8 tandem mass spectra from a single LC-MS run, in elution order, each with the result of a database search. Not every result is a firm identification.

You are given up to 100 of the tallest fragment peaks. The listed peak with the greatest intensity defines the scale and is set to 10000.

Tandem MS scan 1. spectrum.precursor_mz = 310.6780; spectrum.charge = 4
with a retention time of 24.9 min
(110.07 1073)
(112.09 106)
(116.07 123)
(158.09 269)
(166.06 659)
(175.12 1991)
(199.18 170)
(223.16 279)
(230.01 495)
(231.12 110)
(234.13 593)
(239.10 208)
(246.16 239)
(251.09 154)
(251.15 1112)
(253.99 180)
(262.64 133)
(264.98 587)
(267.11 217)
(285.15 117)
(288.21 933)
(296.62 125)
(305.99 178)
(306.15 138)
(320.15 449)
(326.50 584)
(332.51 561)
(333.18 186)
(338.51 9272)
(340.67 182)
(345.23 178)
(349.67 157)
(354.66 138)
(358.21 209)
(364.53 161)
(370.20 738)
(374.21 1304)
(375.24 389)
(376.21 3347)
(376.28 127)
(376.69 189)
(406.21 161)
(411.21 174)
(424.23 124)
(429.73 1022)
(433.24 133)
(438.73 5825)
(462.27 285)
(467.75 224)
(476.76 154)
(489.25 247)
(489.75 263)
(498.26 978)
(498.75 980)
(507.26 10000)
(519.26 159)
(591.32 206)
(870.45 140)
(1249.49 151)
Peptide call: LIHERESSIR (confidence 99%)
Theoretical neutral mass: 1238.6731 Da | Bond coverage: 9 of 9
Fragment ions:
507.26	y8²⁺
338.51	y8³⁺
438.73	y7²⁺
376.21	y9³⁺
175.12	y1
374.21	y6²⁺
251.15	IH internal
110.07	imm. H
429.73	y7-H2O²⁺
498.75	y8-NH3²⁺
498.26	y8-H2O²⁺
288.21	y2
375.24	y3
462.27	y4
223.16	IH-CO internal
158.09	y1-NH3
467.75	b8-H2O²⁺
267.11	HE internal
358.21	y3-NH3
591.32	y5
199.18	a2
476.76	b8²⁺
433.24	b7²⁺
424.23	b7-H2O²⁺
112.09	imm. R-NH3

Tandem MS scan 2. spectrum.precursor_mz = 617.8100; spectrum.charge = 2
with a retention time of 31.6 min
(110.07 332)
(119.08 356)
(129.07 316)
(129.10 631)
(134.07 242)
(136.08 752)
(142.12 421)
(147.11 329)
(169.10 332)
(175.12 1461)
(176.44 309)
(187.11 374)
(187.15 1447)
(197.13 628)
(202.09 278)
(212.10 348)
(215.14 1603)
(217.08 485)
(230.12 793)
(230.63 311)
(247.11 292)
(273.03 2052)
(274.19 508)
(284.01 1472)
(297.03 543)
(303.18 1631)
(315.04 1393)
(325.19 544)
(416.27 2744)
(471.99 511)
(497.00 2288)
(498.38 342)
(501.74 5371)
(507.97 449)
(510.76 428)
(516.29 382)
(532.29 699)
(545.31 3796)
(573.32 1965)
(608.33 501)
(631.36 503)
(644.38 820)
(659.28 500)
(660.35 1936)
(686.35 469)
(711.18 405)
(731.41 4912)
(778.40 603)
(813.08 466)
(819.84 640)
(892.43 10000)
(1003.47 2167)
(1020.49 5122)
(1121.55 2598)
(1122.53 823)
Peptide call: ITQ[Deamidated]C[Carbamidomethyl]SVEIQR (confidence 90%)
Theoretical neutral mass: 1233.6023 Da | Bond coverage: 7 of 9
Fragment ions:
501.74	y8-H2O²⁺
1020.49	y8
731.41	y6
545.31	y4
416.27	y3
1003.47	y8-NH3
303.18	y2
215.14	b2
175.12	y1
187.15	a2
644.38	y5
197.13	b2-H2O
187.11	SV internal
169.10	SV-H2O internal

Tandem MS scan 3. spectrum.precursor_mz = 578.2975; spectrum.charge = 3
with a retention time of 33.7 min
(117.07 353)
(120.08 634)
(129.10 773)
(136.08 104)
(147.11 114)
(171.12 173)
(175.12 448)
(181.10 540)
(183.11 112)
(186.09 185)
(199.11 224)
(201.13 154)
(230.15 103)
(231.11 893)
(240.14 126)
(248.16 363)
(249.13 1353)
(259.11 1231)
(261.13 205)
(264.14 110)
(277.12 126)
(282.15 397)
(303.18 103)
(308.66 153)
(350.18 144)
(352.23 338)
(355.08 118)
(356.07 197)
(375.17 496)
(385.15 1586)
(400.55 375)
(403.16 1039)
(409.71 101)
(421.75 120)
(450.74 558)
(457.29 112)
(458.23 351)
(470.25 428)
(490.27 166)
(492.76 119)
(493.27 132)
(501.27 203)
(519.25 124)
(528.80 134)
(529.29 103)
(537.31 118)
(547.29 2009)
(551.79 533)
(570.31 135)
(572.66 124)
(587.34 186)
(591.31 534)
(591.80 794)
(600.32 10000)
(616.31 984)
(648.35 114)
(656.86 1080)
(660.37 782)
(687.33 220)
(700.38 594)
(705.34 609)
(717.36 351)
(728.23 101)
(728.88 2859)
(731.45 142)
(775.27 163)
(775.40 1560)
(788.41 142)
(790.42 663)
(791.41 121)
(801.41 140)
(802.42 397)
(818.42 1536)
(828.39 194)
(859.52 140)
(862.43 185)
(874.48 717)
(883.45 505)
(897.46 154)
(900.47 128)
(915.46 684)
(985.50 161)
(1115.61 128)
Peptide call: EFGSLPTTPSEQRQR (confidence 99%)
Theoretical neutral mass: 1731.8540 Da | Bond coverage: 11 of 14
Fragment ions:
600.32	y10²⁺
728.88	y13²⁺
249.13	a2
259.11	b2-H2O
656.86	y11²⁺
403.16	b4-H2O
591.80	y10-NH3²⁺
120.08	imm. F
700.38	y12²⁺
450.74	y7²⁺
181.10	PT-H2O internal
591.31	y10-H2O²⁺
551.79	y9²⁺
883.45	y7-NH3
175.12	y1
802.42	y14²⁺
199.11	PT internal
501.27	y8²⁺
587.34	y4
171.12	PT-CO internal
201.13	SL internal
570.31	y4-NH3
900.47	y7
277.12	b2
648.35	y11-NH3²⁺
183.11	SL-H2O internal
303.18	y2

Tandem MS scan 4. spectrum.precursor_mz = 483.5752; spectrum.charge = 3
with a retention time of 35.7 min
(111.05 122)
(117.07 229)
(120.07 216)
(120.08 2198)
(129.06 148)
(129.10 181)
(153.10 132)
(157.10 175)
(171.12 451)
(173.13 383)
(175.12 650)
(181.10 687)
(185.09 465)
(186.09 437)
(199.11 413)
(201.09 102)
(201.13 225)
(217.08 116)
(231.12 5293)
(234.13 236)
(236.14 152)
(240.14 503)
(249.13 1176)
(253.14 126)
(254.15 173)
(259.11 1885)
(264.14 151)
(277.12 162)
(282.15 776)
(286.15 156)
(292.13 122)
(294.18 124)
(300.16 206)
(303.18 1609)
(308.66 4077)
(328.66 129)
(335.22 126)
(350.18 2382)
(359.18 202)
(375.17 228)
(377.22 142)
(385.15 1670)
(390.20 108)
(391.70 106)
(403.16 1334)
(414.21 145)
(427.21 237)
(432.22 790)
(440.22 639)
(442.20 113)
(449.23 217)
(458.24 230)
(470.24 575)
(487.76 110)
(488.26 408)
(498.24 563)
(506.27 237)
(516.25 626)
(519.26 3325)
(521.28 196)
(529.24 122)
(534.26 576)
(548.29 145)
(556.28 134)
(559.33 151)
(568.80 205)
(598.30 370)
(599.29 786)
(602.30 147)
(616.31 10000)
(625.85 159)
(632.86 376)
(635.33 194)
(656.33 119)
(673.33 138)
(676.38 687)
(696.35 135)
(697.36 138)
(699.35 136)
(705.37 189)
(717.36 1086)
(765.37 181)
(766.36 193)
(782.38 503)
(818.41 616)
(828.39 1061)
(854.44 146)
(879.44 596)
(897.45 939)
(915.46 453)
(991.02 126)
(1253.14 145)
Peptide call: EFGSLPTTPSEQR (confidence 99%)
Theoretical neutral mass: 1447.6943 Da | Bond coverage: 9 of 12
Fragment ions:
616.31	y5
308.66	y5²⁺
519.26	y4
350.18	y6-H2O²⁺
120.08	imm. F
259.11	b2-H2O
303.18	y2
403.16	b4-H2O
249.13	a2
717.36	y6
897.45	y8-H2O
432.22	y3
599.29	y5-NH3
282.15	PTT-H2O internal
181.10	PT-H2O internal
175.12	y1
516.25	b5-H2O
818.41	y7
534.26	b5
185.09	PS internal
915.46	y8
171.12	PT-CO internal
199.11	PT internal
173.13	SL-CO internal
598.30	y5-H2O
506.27	y9-NH3²⁺
458.24	y8²⁺
201.13	SL internal
449.23	y8-H2O²⁺
300.16	PTT internal
359.18	y6²⁺
157.10	PS-CO internal
277.12	b2
286.15	y2-NH3
414.21	y3-H2O
699.35	y6-H2O
292.13	FGS internal
217.08	SE internal

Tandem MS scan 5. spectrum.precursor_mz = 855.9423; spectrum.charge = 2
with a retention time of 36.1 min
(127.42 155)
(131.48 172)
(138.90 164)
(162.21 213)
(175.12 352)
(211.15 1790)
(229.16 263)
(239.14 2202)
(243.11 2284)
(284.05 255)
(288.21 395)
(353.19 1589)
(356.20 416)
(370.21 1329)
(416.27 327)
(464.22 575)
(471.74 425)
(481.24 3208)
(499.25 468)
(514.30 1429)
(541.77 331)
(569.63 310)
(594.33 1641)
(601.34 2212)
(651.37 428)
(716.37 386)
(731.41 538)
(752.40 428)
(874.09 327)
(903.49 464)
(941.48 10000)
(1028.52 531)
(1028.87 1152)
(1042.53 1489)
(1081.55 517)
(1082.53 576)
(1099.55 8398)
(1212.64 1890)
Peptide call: [Acetyl]-TLNQLGTPQDSPELR (confidence 99%)
Theoretical neutral mass: 1709.8584 Da | Bond coverage: 9 of 14
Fragment ions:
941.48	y8
1099.55	y10
481.24	b4-H2O
243.11	NQ internal
601.34	y5
239.14	b2-H2O
1212.64	y11
594.33	b5-H2O
353.19	b3-H2O
1042.53	y9
514.30	y4
1082.53	y10-NH3
1081.55	y10-H2O
499.25	b4
752.40	b7-H2O
356.20	LNQ internal
288.21	y2
716.37	y6
175.12	y1
541.77	y10-NH3²⁺
229.16	a2

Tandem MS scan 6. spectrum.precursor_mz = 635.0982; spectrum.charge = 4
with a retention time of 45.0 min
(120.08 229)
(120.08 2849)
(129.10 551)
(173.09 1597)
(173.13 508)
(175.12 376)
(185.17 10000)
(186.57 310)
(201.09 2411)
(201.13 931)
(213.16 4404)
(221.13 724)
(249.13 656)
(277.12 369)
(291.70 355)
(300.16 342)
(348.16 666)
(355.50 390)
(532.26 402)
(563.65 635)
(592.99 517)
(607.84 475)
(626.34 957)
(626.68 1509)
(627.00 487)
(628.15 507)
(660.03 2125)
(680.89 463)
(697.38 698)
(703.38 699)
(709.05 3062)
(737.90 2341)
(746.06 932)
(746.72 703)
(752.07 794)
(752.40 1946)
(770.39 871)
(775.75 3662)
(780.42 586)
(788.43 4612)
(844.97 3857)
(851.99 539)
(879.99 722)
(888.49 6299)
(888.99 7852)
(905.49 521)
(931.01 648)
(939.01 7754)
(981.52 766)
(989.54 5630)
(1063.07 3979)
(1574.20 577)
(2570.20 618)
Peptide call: LVAEFTTSLTNFQKVQRQAAER (confidence 90%)
Theoretical neutral mass: 2536.3398 Da | Bond coverage: 11 of 21
Fragment ions:
185.17	a2
888.99	y15²⁺ iso1
939.01	y16²⁺
888.49	y15²⁺
989.54	y17²⁺
788.43	y13²⁺
213.16	b2
1063.07	y18²⁺
844.97	y14²⁺
775.75	y20³⁺
709.05	y18³⁺
120.08	imm. F
201.09	AE internal
737.90	y12²⁺
660.03	y17³⁺
752.40	y19³⁺ iso1
173.09	AE-CO internal
626.34	y16³⁺
201.13	SL internal
752.07	y19³⁺
221.13	FT-CO internal
879.99	y15-NH3²⁺
348.16	AEF internal
249.13	FT internal
563.65	y14³⁺
173.13	SL-CO internal
680.89	y11²⁺
175.12	y1
277.12	EF internal
300.16	VAE internal

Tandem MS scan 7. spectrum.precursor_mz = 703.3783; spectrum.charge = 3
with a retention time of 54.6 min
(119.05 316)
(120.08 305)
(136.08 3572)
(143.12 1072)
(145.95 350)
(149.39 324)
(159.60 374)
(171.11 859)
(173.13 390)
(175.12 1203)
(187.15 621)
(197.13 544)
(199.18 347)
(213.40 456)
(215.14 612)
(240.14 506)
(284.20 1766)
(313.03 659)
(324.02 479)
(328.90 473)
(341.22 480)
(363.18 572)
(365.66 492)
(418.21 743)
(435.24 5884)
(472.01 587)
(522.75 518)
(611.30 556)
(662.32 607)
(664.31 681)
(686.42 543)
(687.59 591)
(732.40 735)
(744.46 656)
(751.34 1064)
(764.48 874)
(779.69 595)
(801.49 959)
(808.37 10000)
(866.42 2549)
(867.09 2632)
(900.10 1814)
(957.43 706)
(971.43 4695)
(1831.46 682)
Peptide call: AVLLNLGTIELYGSNDPYR (confidence 90%)
Theoretical neutral mass: 2107.0950 Da | Bond coverage: 8 of 18
Fragment ions:
808.37	y7
435.24	y3
971.43	y8
136.08	imm. Y
284.20	b3
175.12	y1
143.12	a2
751.34	y6
764.48	b8-H2O
171.11	b2
418.21	y3-NH3
664.31	y5
187.15	TI-CO internal
215.14	TI internal
197.13	TI-H2O internal
341.22	LLN internal

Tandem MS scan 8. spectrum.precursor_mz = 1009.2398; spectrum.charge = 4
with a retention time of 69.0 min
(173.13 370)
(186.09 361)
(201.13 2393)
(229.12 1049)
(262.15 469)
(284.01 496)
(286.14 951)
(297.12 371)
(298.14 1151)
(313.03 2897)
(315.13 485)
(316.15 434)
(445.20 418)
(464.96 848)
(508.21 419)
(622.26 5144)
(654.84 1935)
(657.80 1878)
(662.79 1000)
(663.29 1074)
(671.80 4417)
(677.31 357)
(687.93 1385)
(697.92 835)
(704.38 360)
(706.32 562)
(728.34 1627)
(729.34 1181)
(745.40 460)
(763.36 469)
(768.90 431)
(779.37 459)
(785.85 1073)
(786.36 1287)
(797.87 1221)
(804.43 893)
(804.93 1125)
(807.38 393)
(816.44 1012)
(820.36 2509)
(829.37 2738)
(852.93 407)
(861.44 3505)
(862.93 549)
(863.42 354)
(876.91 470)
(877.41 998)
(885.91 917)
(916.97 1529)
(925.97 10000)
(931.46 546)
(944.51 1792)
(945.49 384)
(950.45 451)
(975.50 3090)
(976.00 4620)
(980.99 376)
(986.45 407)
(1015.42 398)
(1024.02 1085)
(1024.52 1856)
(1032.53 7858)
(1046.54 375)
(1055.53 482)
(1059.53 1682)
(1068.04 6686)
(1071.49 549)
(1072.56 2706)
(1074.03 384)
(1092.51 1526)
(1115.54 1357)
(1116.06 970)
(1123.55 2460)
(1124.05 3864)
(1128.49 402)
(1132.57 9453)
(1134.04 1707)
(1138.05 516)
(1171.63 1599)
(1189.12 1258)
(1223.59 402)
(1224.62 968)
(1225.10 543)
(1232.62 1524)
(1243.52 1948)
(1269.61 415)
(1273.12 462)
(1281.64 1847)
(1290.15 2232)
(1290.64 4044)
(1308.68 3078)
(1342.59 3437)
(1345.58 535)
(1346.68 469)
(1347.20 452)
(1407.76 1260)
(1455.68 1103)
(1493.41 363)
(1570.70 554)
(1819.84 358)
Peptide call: DLGMM[Oxidation]IHEQGDVIDSIEANVENAEVHVQQANQQLSR (confidence 60%) / DLGM[Oxidation]MIHEQGDVIDSIEANVENAEVHVQQANQQLSR (confidence 35%)
Fragment ions (first sequence):
925.97	y16²⁺
1132.57	y20²⁺
1032.53	y18²⁺
1068.04	y19²⁺
622.26	b11²⁺
976.00	y17²⁺ iso1
671.80	b12²⁺
1124.05	y20-NH3²⁺
861.44	y15²⁺
1342.59	b12
975.50	y17²⁺
1308.68	y11
829.37	b15²⁺
1072.56	y9
820.36	b15-H2O²⁺
1123.55	y20-H2O²⁺
201.13	a2
1290.15	y23²⁺
1243.52	b11
654.84	y11²⁺
1024.52	y18-NH3²⁺ iso1
1281.64	y23-NH3²⁺
944.51	y8
1059.53	y19-NH3²⁺
728.34	b13²⁺
1171.63	y10
916.97	y16-H2O²⁺
1092.51	b20²⁺
1232.62	y22²⁺
1407.76	y12
1189.12	y21²⁺
298.14	IDS-H2O internal
804.93	y14²⁺ iso1
1455.68	b13
1024.02	y18-NH3²⁺
663.29	b12-NH3²⁺
785.85	b14²⁺
229.12	b2
816.44	y7
662.79	b12-H2O²⁺
877.41	b16-NH3²⁺
286.14	b3
885.91	b16²⁺
804.43	y14²⁺
1570.70	b14
315.13	EQG internal
1055.53	y9-NH3
876.91	b16-H2O²⁺
1346.68	y24²⁺
262.15	y2
745.40	y6
950.45	b17²⁺
316.15	IDS internal
768.90	y13²⁺
445.20	DSIE internal
852.93	y15-NH3²⁺
1128.49	b10
297.12	EQG-H2O internal
186.09	QG internal
704.38	y12²⁺
677.31	b6

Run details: In terms of species, the sample is from Homo sapiens. The peptides result from digestion with trypsin. The data were collected using HCD fragmentation.